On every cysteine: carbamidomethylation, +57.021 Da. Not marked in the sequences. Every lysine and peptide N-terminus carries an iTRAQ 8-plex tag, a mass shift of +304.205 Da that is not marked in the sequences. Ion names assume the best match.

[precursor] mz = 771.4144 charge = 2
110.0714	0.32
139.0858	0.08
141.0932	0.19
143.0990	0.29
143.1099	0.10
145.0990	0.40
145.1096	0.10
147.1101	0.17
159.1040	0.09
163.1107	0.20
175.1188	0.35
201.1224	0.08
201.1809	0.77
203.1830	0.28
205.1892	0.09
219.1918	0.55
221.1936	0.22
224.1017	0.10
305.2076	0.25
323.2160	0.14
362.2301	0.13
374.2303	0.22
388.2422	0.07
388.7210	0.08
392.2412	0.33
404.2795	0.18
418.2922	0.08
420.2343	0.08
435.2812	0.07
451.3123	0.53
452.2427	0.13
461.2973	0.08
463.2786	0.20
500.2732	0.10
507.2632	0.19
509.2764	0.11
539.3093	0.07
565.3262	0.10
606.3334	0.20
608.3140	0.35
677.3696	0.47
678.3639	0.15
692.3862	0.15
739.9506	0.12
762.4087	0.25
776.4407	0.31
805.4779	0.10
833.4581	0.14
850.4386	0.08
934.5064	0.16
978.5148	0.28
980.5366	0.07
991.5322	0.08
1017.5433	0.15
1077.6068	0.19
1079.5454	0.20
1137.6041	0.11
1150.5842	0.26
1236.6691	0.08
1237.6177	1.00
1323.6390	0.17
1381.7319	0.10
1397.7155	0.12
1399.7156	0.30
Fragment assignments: 175.1188 -> y1 +R, 608.3140 -> y5, 850.4386 -> y7 +LE, 1079.5454 -> y10 +TGA, 1150.5842 -> y11 +A, 392.2412 -> b1 +S, 463.2786 -> b2 +A, 692.3862 -> b5 +TGA, 805.4779 -> b6 +L, 934.5064 -> b7 +E, 991.5322 -> b8 +G, 452.2427 -> y8-H2O(2+), 435.2812 -> a2, 762.4087 -> precursor-H2O(2+)
Top hit: SATGALEGQTFR, 99%
Elemental formula: C59[13C]7H108N19[15N]O22 | Calculated monoisotopic mass: 1540.8152 Da | Precursor error: -0.6 ppm | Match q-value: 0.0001 | Taxon: Penaeus vannamei | Termini: one end was not made by the enzyme

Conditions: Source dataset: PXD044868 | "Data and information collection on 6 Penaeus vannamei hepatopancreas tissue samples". Sample from Penaeus vannamei. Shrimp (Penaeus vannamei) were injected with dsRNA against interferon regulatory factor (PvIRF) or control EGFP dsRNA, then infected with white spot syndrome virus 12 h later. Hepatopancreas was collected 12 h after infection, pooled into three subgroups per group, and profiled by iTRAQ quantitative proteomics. Proteins were digested with trypsin. Instrument for these spectra: Q Exactive HF.